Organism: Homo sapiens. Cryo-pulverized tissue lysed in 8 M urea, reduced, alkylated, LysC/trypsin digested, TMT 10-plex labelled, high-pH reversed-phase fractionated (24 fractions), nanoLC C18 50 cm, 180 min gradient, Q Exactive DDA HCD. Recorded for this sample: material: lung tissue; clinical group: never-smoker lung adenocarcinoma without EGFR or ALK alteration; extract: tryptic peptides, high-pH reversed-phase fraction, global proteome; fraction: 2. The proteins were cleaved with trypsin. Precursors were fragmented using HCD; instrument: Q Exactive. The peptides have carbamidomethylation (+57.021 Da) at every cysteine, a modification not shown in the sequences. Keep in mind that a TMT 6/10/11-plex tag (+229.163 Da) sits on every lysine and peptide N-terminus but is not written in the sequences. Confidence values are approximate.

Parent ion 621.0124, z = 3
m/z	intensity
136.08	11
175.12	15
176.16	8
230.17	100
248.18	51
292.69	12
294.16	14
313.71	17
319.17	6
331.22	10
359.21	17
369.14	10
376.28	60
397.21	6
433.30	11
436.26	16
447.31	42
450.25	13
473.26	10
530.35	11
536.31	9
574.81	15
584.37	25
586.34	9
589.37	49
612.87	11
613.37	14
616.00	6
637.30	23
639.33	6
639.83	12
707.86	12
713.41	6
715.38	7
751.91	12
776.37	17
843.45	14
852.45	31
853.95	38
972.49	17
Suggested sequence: EYDRLLEEHAK
Probability: 0.99
Modifications: only the fixed ones; Formula: C77[13C]8H135N19[15N]2O25; Theoretical neutral mass: 1860.0147 Da; Mass error: +0.4 ppm; Intensity explained: 52%; Precursor neutral mass: 1860.015 Da; Stretches of unproven order: Y2-D3, L5-E7
Labelled peaks: {"376.28": "y_1", "447.31": "y_2", "584.37": "y_3", "292.69": "y_3++", "713.41": "y_4", "612.87": "y_8++", "751.91": "y_10++", "359.21": "b_1", "637.30": "b_3", "397.21": "b_4++", "574.81": "b_7++", "639.33": "b_8++", "707.86": "b_9++", "776.37": "b_4-NH3", "331.22": "a_1", "136.08": "imm Y", "230.17": "cleaved tag", "613.37": "y_8++ iso1"}